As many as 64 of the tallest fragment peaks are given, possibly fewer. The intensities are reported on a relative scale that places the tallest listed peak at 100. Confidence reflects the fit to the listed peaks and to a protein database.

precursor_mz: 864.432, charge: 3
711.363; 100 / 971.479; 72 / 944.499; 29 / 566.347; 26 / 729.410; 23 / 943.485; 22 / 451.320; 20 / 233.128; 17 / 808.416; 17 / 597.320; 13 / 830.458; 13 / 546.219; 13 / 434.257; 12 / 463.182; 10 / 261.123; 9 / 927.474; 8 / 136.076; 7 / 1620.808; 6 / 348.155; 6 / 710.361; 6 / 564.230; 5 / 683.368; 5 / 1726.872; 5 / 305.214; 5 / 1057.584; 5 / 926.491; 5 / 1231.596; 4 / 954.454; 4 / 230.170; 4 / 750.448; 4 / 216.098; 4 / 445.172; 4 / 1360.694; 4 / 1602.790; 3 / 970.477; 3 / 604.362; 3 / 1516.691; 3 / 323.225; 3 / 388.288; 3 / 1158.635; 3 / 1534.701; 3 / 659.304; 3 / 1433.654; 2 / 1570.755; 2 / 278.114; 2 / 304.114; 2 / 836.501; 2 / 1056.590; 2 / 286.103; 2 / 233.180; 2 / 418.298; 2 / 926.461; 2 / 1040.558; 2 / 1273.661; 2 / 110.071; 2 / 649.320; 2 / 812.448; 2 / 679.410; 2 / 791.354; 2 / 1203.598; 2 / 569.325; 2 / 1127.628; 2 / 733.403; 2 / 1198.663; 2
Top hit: [TMTpro]-EYNPYPYSDTINTYDK[TMTpro], 99%
Mods: a TMTpro tag on the N-terminus and a TMTpro tag on K16; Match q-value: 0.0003; From protein: Cytoplasmic linker associated protein 1 (Clasp1, F1LNQ9); Location: 1303-1318; Observed mass: 2590.274 Da; Order not fixed by the main ion series: P6-Y7
What each peak is:
- imm(Y), 136.076
- internal NT, 216.098
- internal PY-CO, 233.128
- internal PY, 261.123
- internal YN, 278.114
- internal SDT-H2O, 286.103
- internal SDT, 304.114
- cleaved tag, 305.214
- internal PYS, 348.155
- b1+, 434.257
- y1+, 451.320
- internal PYSD, 463.182
- internal PYSDT, 564.230
- y2+, 566.347
- a2+, 569.325
- b2+, 597.320
- a3+, 683.368
- b3+, 711.363
- y3+, 729.410
- b4+, 808.416
- y4-H2O+, 812.448
- y4+, 830.458
- y5-H2O+, 926.491
- y5-NH3+, 927.474
- a5+, 943.485
- y5+, 944.499
- b5-NH3+, 954.454
- b5+, 971.479
- y6-NH3+, 1040.558
- y6+, 1057.584
- y7+, 1158.635
- a7+, 1203.598
- b7+, 1231.596
- y8+, 1273.661
- y9+, 1360.694
- b9+, 1433.654
- b10-H2O+, 1516.691
- b10+, 1534.701
- y11-H2O+, 1602.790
- y11+, 1620.808

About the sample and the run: Sample organism: Rattus norvegicus. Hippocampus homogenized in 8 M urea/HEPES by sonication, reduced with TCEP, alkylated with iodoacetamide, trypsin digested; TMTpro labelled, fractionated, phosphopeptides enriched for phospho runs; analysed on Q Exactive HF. The sample: material: hippocampus; time: young adult (8 weeks old at start); tmt mix: ethanol gavage and water gavage rats; fraction: 19. The proteins underwent trypsin digestion. For these measurements the instrument was Q Exactive HF.